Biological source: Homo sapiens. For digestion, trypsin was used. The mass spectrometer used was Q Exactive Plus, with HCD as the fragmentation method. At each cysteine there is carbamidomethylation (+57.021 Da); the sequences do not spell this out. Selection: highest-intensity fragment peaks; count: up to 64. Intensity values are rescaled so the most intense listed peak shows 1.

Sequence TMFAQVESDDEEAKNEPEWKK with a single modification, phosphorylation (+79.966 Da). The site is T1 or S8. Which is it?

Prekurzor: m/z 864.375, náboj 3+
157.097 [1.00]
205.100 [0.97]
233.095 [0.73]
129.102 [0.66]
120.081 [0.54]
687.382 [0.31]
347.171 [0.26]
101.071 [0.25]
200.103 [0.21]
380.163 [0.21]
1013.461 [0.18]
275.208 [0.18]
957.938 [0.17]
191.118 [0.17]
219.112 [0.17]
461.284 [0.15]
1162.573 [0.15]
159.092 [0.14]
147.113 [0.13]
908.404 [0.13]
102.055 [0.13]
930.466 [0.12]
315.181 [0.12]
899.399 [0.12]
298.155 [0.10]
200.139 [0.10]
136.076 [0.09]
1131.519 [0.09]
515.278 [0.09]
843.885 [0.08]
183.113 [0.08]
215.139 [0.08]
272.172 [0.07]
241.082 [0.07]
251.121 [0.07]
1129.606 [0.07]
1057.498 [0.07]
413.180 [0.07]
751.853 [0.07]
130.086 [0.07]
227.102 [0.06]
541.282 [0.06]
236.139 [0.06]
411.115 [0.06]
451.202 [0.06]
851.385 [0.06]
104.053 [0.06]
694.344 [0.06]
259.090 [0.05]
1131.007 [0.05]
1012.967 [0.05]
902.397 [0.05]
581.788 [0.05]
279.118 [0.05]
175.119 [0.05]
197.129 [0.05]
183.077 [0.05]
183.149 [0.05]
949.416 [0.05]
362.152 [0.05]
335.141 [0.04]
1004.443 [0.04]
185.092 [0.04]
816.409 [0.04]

The observation of b2 at 233.095, b3 at 380.163 and b4 at 451.202 is consistent with S8 and inconsistent with T1. The modification is assigned to S8: TMFAQVES[+79.9663]DDEEAKNEPEWKK.

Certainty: 0.99
Fragment annotation: 101.071 -> Imm-Q, 102.055 -> Imm-E, 104.053 -> Imm-M, 120.081 -> Imm-F, 129.102 -> y1-H2O, 130.086 -> y1-NH3, 147.113 -> y1, 159.092 -> Imm-W, 191.118 -> int FA-CO, 200.103 -> int AQ, 200.139 -> int AK, 205.100 -> a2, 219.112 -> int FA, 227.102 -> int EP, 233.095 -> b2, 241.082 -> int EE-H2O, 251.121 -> int MF-CO, 259.090 -> int EE, 275.208 -> y2, 279.118 -> int MF, 315.181 -> int WK, 347.171 -> int FAQ, 362.152 -> b3-H2O, 380.163 -> b3, 413.180 -> int PEW, 451.202 -> b4, 461.284 -> y3, 687.382 -> y5, 694.344 -> y11^2, 751.853 -> y12^2, 843.885 -> y14-H3PO4^2, 908.404 -> y15-H3PO4^2, 930.466 -> y7, 957.938 -> y16-H3PO4^2, 1129.606 -> y9